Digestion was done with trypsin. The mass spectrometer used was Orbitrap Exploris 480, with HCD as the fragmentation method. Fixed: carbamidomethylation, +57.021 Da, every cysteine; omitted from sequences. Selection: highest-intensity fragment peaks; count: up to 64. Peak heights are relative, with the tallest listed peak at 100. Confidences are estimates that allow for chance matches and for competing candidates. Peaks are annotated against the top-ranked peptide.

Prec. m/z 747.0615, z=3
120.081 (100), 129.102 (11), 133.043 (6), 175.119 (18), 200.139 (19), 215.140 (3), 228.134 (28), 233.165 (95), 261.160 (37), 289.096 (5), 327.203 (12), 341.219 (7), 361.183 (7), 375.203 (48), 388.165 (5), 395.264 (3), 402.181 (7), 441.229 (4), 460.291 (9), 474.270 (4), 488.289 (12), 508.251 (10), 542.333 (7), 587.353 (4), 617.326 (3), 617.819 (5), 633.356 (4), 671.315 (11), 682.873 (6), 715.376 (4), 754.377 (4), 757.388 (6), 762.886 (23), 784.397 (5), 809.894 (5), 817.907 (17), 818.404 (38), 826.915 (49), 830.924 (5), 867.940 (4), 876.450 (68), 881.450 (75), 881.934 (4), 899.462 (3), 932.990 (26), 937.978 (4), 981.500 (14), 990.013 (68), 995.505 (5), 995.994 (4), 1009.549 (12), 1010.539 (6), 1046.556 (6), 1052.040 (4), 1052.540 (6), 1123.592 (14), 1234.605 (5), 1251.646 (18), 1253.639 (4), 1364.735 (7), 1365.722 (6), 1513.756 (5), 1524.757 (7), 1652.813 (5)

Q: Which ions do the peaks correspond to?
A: 175.119 -> y1; 361.183 -> y3; 508.251 -> y4; 671.315 -> y5; 784.397 -> y6; 881.450 -> y7; 441.229 -> y7²⁺; 1009.549 -> y8; 1123.592 -> y9; 1251.646 -> y10; 1364.735 -> y11; 682.873 -> y11²⁺; 1524.757 -> y12; 762.886 -> y12²⁺; 1652.813 -> y13; 826.915 -> y13²⁺; 876.450 -> y14²⁺; 932.990 -> y15²⁺; 990.013 -> y16²⁺; 1046.556 -> y17²⁺; 261.160 -> b2; 375.203 -> b3; 488.289 -> b4; 587.353 -> b5; 617.326 -> y10-H2O²⁺; 617.819 -> y10-NH3²⁺; 754.377 -> y12-NH3²⁺; 817.907 -> y13-H2O²⁺; 818.404 -> y13-NH3²⁺; 867.940 -> y14-NH3²⁺; 981.500 -> y16-NH3²⁺; 233.165 -> a2; 460.291 -> a4; 200.139 -> int. LN-CO; 228.134 -> int. LN; 289.096 -> int. QC; 327.203 -> int. NLV; 341.219 -> int. LNL; 388.165 -> int. VQC; 402.181 -> int. QCI; 120.081 -> imm. F; 133.043 -> imm. C(cam)

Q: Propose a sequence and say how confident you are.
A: FLNLVQCIQNKPLYFADR, 99%

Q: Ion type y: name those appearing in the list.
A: y1, y3, y4, y5, y6, y7, y8, y9, y10, y11, y12, y13, y14, y15, y16 and y17.